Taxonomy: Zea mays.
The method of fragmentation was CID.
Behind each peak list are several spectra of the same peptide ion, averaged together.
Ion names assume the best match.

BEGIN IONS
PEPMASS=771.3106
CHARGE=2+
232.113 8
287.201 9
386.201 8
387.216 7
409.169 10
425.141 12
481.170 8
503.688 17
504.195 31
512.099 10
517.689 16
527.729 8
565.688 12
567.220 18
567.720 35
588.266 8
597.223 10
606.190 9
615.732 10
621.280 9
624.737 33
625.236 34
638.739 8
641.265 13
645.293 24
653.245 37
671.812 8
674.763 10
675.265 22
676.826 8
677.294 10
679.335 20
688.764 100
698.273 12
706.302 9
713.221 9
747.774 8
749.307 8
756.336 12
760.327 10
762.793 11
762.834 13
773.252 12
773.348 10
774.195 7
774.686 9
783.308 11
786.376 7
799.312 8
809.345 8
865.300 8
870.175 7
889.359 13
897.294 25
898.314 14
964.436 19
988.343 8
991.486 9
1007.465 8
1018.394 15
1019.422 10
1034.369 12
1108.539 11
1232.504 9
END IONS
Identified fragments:
  409.169 y4
  645.293 y6
  760.327 y7
  889.359 y8
  1018.394 y9
  1232.504 y11
  425.141 b4
  653.245 b6
  1034.369 b9
  517.689 b9 2+
  567.220 b10 2+
  624.737 b11 2+
  688.764 b13 2+
  615.732 b11-H2O 2+
  762.793 parent-NH3 2+
  625.236 b11 2+ M+1
Matches: {"HGDDVEEDHVDGAF": "99%"}
Formula: C64H88N18O27
Calculated mass: 1540.6066 Da
Bonds covered: 10 of 13